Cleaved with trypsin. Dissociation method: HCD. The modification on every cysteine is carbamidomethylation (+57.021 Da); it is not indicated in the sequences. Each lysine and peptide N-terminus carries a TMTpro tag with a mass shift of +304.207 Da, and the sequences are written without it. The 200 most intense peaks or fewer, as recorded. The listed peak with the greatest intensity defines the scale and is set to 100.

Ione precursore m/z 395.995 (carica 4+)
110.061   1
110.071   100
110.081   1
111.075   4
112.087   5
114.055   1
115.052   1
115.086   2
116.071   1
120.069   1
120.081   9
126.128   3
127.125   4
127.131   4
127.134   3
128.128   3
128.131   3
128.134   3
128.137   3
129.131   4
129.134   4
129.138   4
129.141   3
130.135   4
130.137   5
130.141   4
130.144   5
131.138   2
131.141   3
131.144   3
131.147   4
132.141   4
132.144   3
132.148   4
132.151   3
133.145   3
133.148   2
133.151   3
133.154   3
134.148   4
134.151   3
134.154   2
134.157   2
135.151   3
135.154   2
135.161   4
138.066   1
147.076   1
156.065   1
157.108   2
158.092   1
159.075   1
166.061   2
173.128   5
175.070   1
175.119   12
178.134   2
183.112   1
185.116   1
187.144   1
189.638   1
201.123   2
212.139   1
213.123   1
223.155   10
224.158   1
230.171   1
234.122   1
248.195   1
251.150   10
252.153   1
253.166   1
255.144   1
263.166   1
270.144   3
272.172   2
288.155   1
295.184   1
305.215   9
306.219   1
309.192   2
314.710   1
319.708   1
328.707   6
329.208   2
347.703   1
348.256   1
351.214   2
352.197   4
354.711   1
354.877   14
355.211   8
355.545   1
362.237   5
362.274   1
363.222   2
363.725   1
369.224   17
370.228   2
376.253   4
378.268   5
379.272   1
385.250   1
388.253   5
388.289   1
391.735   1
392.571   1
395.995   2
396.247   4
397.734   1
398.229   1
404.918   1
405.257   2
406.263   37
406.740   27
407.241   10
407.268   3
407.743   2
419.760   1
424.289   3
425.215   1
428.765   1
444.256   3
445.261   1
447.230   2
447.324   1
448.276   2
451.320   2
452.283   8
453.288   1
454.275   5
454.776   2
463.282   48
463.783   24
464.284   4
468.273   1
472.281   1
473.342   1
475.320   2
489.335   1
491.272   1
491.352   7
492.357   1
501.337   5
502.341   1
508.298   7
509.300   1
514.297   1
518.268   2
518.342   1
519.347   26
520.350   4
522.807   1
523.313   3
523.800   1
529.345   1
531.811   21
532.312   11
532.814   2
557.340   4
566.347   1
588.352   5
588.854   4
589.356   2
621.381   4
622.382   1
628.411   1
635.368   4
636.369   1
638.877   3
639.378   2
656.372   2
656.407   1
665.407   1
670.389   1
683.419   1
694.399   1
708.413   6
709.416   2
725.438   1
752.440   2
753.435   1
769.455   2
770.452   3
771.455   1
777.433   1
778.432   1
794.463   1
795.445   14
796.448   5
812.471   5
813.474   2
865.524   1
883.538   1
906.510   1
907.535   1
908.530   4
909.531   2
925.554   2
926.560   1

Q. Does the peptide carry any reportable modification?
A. Nope.

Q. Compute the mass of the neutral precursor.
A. 1579.951 Da = 4 × (m/z − 1.00728).

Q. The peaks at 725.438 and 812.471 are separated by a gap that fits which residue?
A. Spacing 87.033 -> serine (S), residue mass 87.032.

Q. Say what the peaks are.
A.
y1 +R 175.119
y2 +P 272.172
y3 +P 369.224
y3^2 185.116
y4^2 +R 263.166
y5^2 +I 319.708
y6 +S 725.438
y6^2 363.222
y7 +S 812.471
y7^2 406.740
y8 +L 925.554
y8^2 463.282
y8^3 309.192
y9^2 +H 531.811
y9^3 354.877
y10^2 +I 588.352
y10^3 392.571
b1 +T 406.263
b2 +I 519.347
b3 +H 656.407
b3^2 328.707
b4^2 +L 385.250
b5^2 +S 428.765
b6^2 +S 472.281
b8^3 +IR 404.918
y1-H2O 157.108
y1-NH3 158.092
y2-NH3 255.144
y3-H2O 351.214
y3-NH3 352.197
y4-NH3 508.298
y5-NH3 621.381
y6-NH3 708.413
y6-NH3^2 354.711
y7-H2O 794.463
y7-NH3 795.445
y7-H2O^2 397.734
y7-NH3^2 398.229
y8-H2O 907.535
y8-NH3 908.530
y8-H2O^2 454.275
y9-H2O^2 522.807
b2-H2O 501.337
b5-H2O^2 419.760
a1 378.268
a2 491.352
a3 628.411
parent-NH3^4 391.735
parent^4 395.995
int SS-CO 147.076
int LS-CO 173.128
int SS 175.070
int LS-H2O 183.112
int LS 201.123
int IH-CO 223.155
int IH 251.150
int LSS-H2O 270.144
int LSS 288.155
int HLSS 425.215
int SSIR 444.256
H immonium 110.071
R-NH3 immonium 112.087
tag ion 305.215
tag reporter 126.128
tag reporter 127.125
tag reporter 127.131
tag reporter 127.134
tag reporter 128.128
tag reporter 128.131
tag reporter 128.134
tag reporter 128.137
tag reporter 129.131
tag reporter 129.134
tag reporter 129.138
tag reporter 129.141
tag reporter 130.135
tag reporter 130.137
tag reporter 130.141
tag reporter 130.144
tag reporter 131.138
tag reporter 131.141
tag reporter 131.144
tag reporter 131.147
tag reporter 132.141
tag reporter 132.144
tag reporter 132.148
tag reporter 132.151
tag reporter 133.145
tag reporter 133.148
tag reporter 133.151
tag reporter 133.154
tag reporter 134.148
tag reporter 134.151
tag reporter 134.154
tag reporter 134.157
tag reporter 135.151
tag reporter 135.154
tag reporter 135.161
H immonium+i 111.075
int IH-CO+i 224.158
int IH+i 252.153
tag ion+i 306.219
b3^2+i 329.208
y9^3+i 355.211
y9^3+2i 355.545
y6^2+i 363.725
y3+i 370.228
a1+i 379.272
parent^4+i 396.247
y7^2+i 407.241
b1+i 407.268
y7^2+2i 407.743
int SSIR+i 445.261
y8-H2O^2+i 454.776
y8^2+i 463.783
y8^2+2i 464.284
a2+i 492.357
b2-H2O+i 502.341
y4-NH3+i 509.300
b2+i 520.350
y9^2+i 532.312
y9^2+2i 532.814
y10^2+i 588.854
y10^2+2i 589.356
y5-NH3+i 622.382
y6-NH3+i 709.416
y7-NH3+i 796.448
y7+i 813.474
y8-NH3+i 909.531
y8+i 926.560

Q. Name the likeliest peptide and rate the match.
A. TIHLSSIRPPR [99%]

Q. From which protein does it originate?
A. Staphylococcal nuclease domain-containing protein 1 (SND1, Q7KZF4), residues 367 to 377.